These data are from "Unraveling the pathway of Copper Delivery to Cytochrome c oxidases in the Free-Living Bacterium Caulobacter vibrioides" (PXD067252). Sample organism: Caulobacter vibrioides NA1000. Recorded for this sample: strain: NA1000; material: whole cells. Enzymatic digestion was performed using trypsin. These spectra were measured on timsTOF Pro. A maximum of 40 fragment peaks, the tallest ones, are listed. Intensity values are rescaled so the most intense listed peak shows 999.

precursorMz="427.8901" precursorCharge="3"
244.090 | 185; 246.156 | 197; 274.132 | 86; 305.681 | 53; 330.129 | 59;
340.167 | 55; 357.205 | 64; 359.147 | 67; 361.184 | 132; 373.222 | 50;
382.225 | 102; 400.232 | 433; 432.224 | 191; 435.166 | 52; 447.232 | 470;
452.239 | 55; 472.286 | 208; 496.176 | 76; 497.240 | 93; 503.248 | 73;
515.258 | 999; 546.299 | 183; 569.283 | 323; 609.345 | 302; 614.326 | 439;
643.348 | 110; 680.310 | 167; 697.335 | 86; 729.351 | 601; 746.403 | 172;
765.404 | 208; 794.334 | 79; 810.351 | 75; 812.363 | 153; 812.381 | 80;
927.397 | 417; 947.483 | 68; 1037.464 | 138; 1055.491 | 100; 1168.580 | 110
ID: LLKDDQHADAR
Chance of being right: 0.99
Precursor mass error: +0.9 ppm
Share of listed intensity explained: 28%
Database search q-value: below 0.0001
Source protein: Two-component receiver domain protein (CCNA_03395, A0A0H3CD58)
Taxon: Caulobacter vibrioides
Neutral mass: 1280.648 Da
Residues whose order the peaks leave open: A10-R11
Peaks accounted for: {"246.156": "y2", "361.184": "y3", "432.224": "y4", "569.283": "y5", "697.335": "y6", "812.363": "y7", "927.397": "y8", "1055.491": "y9", "1168.580": "y10", "680.310": "y6-NH3", "340.167": "y6-H2O^2", "1037.464": "y9-H2O", "452.239": "b8-H2O^2"}